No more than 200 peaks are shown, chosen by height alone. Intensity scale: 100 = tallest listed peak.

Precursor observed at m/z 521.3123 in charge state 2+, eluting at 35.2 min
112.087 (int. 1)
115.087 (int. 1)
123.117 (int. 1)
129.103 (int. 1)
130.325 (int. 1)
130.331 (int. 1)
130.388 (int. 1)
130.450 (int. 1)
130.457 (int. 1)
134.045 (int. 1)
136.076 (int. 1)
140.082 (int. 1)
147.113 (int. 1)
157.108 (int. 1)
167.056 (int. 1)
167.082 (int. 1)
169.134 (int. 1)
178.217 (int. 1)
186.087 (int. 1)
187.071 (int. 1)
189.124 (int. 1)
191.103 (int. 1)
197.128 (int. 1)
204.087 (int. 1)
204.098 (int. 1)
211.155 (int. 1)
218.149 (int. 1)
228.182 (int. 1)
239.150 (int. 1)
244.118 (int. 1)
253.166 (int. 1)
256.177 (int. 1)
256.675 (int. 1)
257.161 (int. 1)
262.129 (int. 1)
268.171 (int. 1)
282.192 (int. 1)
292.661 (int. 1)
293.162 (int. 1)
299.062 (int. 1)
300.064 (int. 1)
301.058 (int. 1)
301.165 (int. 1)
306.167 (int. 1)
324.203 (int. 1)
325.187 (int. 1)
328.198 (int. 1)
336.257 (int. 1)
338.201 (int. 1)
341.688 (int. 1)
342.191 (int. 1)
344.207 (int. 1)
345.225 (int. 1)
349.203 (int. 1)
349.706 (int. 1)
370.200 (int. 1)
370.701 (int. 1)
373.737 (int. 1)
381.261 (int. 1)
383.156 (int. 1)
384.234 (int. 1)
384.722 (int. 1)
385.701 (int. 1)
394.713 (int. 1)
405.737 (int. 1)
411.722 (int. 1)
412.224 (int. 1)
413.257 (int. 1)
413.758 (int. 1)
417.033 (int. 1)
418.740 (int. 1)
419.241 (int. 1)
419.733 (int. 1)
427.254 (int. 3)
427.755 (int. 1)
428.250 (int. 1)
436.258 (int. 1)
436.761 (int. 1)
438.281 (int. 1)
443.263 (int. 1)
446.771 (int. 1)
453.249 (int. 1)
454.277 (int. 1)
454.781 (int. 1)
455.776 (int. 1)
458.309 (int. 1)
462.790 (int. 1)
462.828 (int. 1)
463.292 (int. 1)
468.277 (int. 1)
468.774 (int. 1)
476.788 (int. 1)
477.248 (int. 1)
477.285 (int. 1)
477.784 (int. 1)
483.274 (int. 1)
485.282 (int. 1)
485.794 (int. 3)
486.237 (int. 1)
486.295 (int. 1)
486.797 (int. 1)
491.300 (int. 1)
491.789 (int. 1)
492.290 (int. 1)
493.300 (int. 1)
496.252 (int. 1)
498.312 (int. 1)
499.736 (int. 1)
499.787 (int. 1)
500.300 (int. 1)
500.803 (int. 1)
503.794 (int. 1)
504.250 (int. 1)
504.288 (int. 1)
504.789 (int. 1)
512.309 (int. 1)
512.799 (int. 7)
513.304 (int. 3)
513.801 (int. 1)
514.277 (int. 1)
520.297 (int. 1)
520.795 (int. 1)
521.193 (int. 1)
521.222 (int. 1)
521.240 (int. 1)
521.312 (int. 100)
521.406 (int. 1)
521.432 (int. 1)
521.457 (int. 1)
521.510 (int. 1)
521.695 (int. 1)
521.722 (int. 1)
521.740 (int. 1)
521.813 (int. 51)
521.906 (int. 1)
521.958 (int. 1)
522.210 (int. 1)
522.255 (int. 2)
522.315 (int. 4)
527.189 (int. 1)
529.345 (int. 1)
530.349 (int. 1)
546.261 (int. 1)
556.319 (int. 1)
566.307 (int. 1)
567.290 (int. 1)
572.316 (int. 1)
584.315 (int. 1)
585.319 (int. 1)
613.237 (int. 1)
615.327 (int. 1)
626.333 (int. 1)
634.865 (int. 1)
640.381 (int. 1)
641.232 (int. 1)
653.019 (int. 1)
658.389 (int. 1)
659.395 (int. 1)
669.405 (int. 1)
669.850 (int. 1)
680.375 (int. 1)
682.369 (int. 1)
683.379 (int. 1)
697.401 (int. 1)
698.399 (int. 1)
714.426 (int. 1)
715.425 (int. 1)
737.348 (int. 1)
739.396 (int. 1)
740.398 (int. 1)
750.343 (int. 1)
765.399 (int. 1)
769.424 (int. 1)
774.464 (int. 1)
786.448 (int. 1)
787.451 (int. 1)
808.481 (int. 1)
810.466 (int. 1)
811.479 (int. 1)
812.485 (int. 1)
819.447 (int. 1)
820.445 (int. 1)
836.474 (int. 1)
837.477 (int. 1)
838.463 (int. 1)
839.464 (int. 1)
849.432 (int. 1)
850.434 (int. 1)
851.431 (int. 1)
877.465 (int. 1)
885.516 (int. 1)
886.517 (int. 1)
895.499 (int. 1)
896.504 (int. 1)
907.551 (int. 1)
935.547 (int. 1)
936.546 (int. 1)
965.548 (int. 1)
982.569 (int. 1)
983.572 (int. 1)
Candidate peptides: {"RVQEALRVA": "99%"}
Monoisotopic mass: 1040.6091 Da
Share of listed intensity explained: 61%
Cleavages seen: 8 of 8
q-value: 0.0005
Protein's organism: Homo sapiens
Residues the ladder does not order: none
Annotated peaks: 189.124 y2 +VA | 345.225 y3 +R | 458.309 y4 +L | 529.345 y5 +A | 658.389 y6 +E | 786.448 y7 +Q | 885.516 y8 +V | 443.263 y8²⁺ | 256.177 b2 +RV | 384.234 b3 +Q | 584.315 b5 +EA | 292.661 b5²⁺ | 697.401 b6 +L | 349.203 b6²⁺ | 427.254 b7²⁺ +R | 476.788 b8²⁺ +V | 328.198 y3-NH3 | 640.381 y6-H2O | 769.424 y7-NH3 | 384.722 y7-H2O²⁺ | 239.150 b2-NH3 | 496.252 b4-NH3 | 566.307 b5-H2O | 567.290 b5-NH3 | 680.375 b6-NH3 | 836.474 b7-NH3 | 418.740 b7-NH3²⁺ | 935.547 b8-NH3 | 468.277 b8-NH3²⁺ | 228.182 a2 | 556.319 a5 | 669.405 a6 | 512.309 precursor-H2O²⁺ | 512.799 precursor-NH3²⁺ | 521.312 precursor²⁺ | 112.087 imm(R-NH3) | 293.162 b5²⁺ M+1 | 349.706 b6²⁺ M+1 | 419.241 b7-NH3²⁺ M+1 | 427.755 b7²⁺ M+1 | 468.774 b8-NH3²⁺ M+1 | 513.304 precursor-NH3²⁺ M+1 | 513.801 precursor-NH3²⁺ M+2 | 530.349 y5 M+1 | 585.319 b5 M+1 | 659.395 y6 M+1 | 698.399 b6 M+1 | 787.451 y7 M+1 | 837.477 b7-NH3 M+1 | 886.517 y8 M+1 | 936.546 b8-NH3 M+1

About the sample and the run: Species: Homo sapiens. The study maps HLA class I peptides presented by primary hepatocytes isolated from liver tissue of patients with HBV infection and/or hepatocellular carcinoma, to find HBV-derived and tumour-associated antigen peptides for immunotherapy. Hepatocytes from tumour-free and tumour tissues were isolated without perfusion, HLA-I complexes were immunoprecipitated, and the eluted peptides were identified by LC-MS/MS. Recorded for this sample: extract: HLA-I bound peptides (immunoprecipitation). The peptides were measured without protease digestion. Mass spectrometer: Orbitrap Fusion Lumos. Fragmentation method: HCD.